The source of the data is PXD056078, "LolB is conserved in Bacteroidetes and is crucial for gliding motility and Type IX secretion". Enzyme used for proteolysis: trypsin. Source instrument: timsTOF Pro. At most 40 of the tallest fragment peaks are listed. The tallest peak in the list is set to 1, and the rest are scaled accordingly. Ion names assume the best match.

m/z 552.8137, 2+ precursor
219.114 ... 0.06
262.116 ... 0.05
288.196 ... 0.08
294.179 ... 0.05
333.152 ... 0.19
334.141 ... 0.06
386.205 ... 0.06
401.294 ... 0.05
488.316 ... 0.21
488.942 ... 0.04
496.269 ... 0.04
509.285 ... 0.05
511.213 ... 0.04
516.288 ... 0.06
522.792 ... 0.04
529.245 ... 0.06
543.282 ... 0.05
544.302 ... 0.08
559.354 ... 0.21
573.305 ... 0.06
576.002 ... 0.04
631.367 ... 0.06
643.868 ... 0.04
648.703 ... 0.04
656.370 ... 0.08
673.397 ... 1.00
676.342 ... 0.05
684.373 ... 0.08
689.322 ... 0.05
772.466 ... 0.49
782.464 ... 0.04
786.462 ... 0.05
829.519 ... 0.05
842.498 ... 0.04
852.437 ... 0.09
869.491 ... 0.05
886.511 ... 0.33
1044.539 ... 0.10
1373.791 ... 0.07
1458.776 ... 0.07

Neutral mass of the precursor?
It comes to 1103.613 Da, via (m/z − 1.00728) × 2.

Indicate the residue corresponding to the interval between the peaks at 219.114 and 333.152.
A gap of 114.038 fits asparagine (N), residue mass 114.043.

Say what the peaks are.
401.294 y3 | 488.316 y4 | 559.354 y5 | 673.397 y6 | 772.466 y7 | 886.511 y8 | 219.114 b2 | 333.152 b3 | 656.370 y6-NH3 | 869.491 y8-NH3 | 529.245 b5-NH3 | 544.302 precursor-NH3^2+ | 262.116 internal-FN | 386.205 internal-NASL

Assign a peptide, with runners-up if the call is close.
AFNVNASLIR (99%)

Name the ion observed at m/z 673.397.
m/z 673.397 is due to y6, that is, the last 6 residues (NASLIR), charge 1+.

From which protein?
Transcriptional regulator (BKM63_10570, A0A1J7BTN7), residues 20 to 29.